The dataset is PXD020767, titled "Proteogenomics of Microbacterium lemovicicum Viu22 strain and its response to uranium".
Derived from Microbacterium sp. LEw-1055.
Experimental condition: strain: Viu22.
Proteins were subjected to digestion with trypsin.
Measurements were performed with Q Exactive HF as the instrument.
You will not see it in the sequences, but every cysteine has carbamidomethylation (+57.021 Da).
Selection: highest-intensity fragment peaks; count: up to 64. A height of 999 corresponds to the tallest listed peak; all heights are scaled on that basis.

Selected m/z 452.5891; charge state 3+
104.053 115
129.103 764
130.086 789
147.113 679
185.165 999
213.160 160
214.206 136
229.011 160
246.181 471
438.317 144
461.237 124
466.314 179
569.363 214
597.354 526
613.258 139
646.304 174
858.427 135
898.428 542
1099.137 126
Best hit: RIPVMIGGAGEQK
Conf.: 90%
Next best: VIVSVPREDDVK (confidence 5%)
Another sequence also explains some of the peaks.
PTMs: none
Bond coverage: 4 of 12
Measured neutral mass: 1354.745 Da
Residues the ladder does not order: R1-V4, I6-A9, G10-Q12
Annotation (first sequence): 130.086 -> y1-NH3+, 129.103 -> y1-H2O+, 147.113 -> y1+, 597.354 -> b5+, 569.363 -> a5+, 466.314 -> b4+, 438.317 -> a4+, 461.237 -> y4+, 104.053 -> Imm-M